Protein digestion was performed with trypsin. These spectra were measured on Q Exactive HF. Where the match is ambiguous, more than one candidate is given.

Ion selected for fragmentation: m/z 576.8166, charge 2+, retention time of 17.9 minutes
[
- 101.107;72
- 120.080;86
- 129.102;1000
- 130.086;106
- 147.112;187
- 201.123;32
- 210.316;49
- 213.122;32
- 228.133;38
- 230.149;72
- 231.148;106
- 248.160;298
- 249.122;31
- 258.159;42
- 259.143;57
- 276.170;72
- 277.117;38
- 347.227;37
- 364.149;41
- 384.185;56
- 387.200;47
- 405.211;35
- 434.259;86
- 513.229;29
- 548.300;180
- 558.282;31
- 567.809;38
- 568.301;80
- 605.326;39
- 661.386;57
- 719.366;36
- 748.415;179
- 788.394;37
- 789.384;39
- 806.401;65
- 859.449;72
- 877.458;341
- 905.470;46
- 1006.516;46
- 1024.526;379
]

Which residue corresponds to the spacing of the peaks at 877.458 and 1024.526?
The gap equals 147.068 and corresponds to phenylalanine (F), which has a residue mass of 147.068.

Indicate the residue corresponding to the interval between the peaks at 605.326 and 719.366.
gap=114.040; residue=asparagine (N); residue mass=114.043

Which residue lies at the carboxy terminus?
Lysine, symbol K.

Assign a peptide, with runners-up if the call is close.
KFESINSVTK
Estimated probability: 99%
Alternatives: none

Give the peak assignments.
147.112 → y(1)
248.160 → y(2)
347.227 → y(3)
434.259 → y(4)
548.300 → y(5)
661.386 → y(6)
748.415 → y(7)
877.458 → y(8)
1024.526 → y(9)
276.170 → b(2)
405.211 → b(3)
605.326 → b(5)
719.366 → b(6)
806.401 → b(7)
905.470 → b(8)
1006.516 → b(9)
129.102 → y(1)-H2O
130.086 → y(1)-NH3
230.149 → y(2)-H2O
859.449 → y(8)-H2O
258.159 → b(2)-H2O
259.143 → b(2)-NH3
387.200 → b(3)-H2O
788.394 → b(7)-H2O
101.107 → a(1)
567.809 → precursor-H2O++
568.301 → precursor-NH3++
201.123 → int. SI
228.133 → int. IN
249.122 → int. FE-CO
277.117 → int. FE
364.149 → int. FES
120.080 → imm(F)

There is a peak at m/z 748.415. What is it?
It is y(7) at m/z 748.415: the last 7 residues (SINSVTK), charge 1+.

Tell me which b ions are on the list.
b2, b3, b5, b6, b7, b8 and b9.

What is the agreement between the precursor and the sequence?
Theory gives m/z 576.8166; the error is then 0.0 ppm.

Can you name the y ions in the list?
y1, y2, y3, y4, y5, y6, y7, y8 and y9.